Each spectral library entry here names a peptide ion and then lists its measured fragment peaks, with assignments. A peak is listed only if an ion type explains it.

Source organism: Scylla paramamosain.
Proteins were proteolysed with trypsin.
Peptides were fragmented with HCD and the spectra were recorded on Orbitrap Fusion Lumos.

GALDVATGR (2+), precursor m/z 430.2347
101.071 19.43 [a2]
112.087 11.14 [imm R-NH3]
129.066 15.34 [b2]
158.092 35.84 [y1-NH3]
175.119 91.12 [y1]
215.114 18.21 [y2-NH3]
232.140 14.85 [y2]
242.150 9.06 [b3]
286.140 8.79 [int DVA]
316.162 25.69 [y3-NH3]
333.188 22.03 [y3]
386.215 14.35 [y4-H2O]
387.200 9.41 [y4-NH3]
404.225 69.84 [y4]
503.293 89.45 [y5]
618.320 100.00 [y6]
685.349 8.56 [b8]
731.404 14.86 [y7]
Estimated confidence: 0.99

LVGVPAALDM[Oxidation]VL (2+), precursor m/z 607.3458
132.102 13.90 [y1]
185.165 94.19 [a2]
213.160 75.54 [b2]
231.170 10.86 [y2]
240.134 54.93 [int PAA]
256.166 5.88 [int VGV]
270.181 100.00 [b3]
300.155 10.35 [int ALD]
341.255 37.08 [a4]
353.218 23.40 [int VGVP]
362.138 7.86 [int DM[Oxidation]V]
369.250 9.57 [b4]
376.154 20.26 [int LDM[Oxidation]]
447.191 8.26 [int ALDM[Oxidation]]
468.245 68.12 [int PAALD]
615.281 24.35 [int PAALDM[Oxidation]]
781.444 7.95 [y8-CH4SO]
836.487 6.49 [b9]
Estimated confidence: 0.98